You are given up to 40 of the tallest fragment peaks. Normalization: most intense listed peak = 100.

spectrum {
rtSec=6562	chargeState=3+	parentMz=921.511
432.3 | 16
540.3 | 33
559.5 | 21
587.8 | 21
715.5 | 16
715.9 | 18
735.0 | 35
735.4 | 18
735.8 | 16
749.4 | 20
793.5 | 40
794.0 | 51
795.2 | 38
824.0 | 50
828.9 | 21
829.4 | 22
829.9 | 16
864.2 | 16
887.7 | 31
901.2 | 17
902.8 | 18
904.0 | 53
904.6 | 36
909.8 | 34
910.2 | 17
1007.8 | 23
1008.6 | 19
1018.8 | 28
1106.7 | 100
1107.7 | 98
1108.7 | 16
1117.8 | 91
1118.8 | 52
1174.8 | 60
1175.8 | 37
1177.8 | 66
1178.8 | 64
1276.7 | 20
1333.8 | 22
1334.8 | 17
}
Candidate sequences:
#1 (+304.21)-ATTPVIMVGPGTGVAPFIGFIQER, 0.90
PTMs: a TMTpro tag on the N-terminus | Theoretical neutral mass: 2761.5161 Da | Share of listed intensity explained: 53% | Backbone bonds with an ion: 10 of 23 | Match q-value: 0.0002 | Protein match: NADPH--cytochrome P450 reductase (POR, P16435) | Species: Homo sapiens | Neutral mass: 2761.511 Da | Stretches of unproven order: A1-I6, P10-T12, P16-I18, G19-I21, Q22-R24
Fragment assignments: 432.3 y3, 559.5 b8²⁺, 715.5 b12²⁺, 735.0 b13-H2O²⁺, 749.4 y6, 793.5 b14²⁺, 829.4 b15²⁺, 864.2 y17-H2O²⁺, 887.7 b6, 1007.8 b18²⁺, 1018.8 b7, 1106.7 y9, 1117.8 b8, 1118.8 b8+i, 1174.8 b9, 1175.8 b9+i, 1177.8 y10, 1276.7 y11, 1333.8 y12, 1334.8 y12+i

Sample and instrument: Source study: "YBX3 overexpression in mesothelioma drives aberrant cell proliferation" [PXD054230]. Biological source: Homo sapiens. Recorded for this sample: material: cultured cells; extract: OOPS interface (RNA-bound proteins); mixed conditions: mesothelioma patient-derived cell lines 7T, 8T, 13T and healthy primary control cells. Digestion of the proteins employed trypsin. Acquisition details: instrument Orbitrap Fusion Lumos, fragmentation CID. Low-resolution MS/MS; allow 0.5 m/z on fragment masses.